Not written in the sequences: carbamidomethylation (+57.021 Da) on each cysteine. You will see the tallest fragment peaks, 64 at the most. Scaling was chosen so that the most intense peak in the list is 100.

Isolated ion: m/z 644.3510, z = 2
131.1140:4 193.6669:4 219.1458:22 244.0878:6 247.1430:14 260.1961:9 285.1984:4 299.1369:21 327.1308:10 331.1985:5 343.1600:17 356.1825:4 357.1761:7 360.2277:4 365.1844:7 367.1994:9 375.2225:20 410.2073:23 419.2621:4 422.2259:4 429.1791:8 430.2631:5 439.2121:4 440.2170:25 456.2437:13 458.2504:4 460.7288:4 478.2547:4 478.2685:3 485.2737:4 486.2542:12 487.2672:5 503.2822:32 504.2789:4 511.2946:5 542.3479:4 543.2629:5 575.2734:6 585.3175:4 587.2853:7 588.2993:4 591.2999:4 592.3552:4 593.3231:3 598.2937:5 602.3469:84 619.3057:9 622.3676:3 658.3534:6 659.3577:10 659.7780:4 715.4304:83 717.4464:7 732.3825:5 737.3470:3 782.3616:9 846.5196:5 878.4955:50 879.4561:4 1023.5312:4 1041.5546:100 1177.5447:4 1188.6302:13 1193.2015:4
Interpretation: VFYYLVQDLK
Estimated probability: 0.99
PTMs: none; Formula: C64H94N12O16; Calculated mass: 1286.6911 Da; Precursor error: -2.8 ppm; Matched intensity: 74%; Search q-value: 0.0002; Order not shown by the fragments: L9-K10
Peak identities: y2 260.20 | y3 375.22 | y4 503.28 | y5 602.35 | y6 715.43 | y7 878.50 | y8 1041.55 | y9 1188.63 | b2 247.14 | b3 410.21 | y4-H2O 485.27 | y4-NH3 486.25 | y5-NH3 585.32 | y8-H2O 1023.53 | a2 219.15 | int YY-CO 299.14 | int YY 327.13 | int VQD 343.16 | int QDL 357.18 | int YYL 440.22 | int LVQD 456.24 | int YLVQ 504.28 | int FYYL 587.29

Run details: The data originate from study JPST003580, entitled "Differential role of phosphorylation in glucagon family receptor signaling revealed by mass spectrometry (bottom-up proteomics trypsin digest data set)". The sample analysed here came from Homo sapiens. Sample conditions: strain: FreeStyle 293-F; material: cells; treatment: vehicle (DMSO); time: 10 min. The proteins were cleaved with trypsin.